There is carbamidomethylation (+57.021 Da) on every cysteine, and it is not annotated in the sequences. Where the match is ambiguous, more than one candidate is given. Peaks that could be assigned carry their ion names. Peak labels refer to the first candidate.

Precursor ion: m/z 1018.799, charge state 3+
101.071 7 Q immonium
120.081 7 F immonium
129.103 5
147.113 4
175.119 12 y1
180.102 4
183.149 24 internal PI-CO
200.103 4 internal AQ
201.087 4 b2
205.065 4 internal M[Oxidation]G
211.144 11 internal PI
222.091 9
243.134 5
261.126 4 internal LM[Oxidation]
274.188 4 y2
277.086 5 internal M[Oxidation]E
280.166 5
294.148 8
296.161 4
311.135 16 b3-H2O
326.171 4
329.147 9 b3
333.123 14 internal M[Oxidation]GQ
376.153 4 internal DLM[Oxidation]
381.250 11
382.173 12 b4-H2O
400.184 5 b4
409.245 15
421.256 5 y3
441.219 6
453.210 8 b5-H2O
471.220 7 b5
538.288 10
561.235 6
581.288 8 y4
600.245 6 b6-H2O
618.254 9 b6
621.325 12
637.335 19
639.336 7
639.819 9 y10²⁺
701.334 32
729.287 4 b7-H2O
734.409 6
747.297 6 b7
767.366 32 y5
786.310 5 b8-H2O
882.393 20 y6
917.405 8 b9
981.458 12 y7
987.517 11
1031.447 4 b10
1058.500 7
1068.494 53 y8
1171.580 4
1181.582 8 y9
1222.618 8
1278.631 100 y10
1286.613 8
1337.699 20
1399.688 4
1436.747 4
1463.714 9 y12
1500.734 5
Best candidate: EAQAAM[Oxidation]EGLNGQDLM[Oxidation]GQPISVDWCFVR (confidence 99%)
Theoretical neutral mass: 3053.3681 Da; Intensity explained: 66%; Protein match: RNA-binding protein 8A (RBM8A, Q9Y5S9); Location: 126-152; Organism: Homo sapiens; Residues the ladder does not order: E1-A2, G8-L9, G11-M15, G16-Q17

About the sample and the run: The sample: material: SDS-PAGE gel band of immunoprecipitate; treatment: immunoprecipitation with monoclonal antibody; extract: antibody pull-down, in-gel digest. Digestion enzyme: trypsin. Note that fragmentation was by HCD.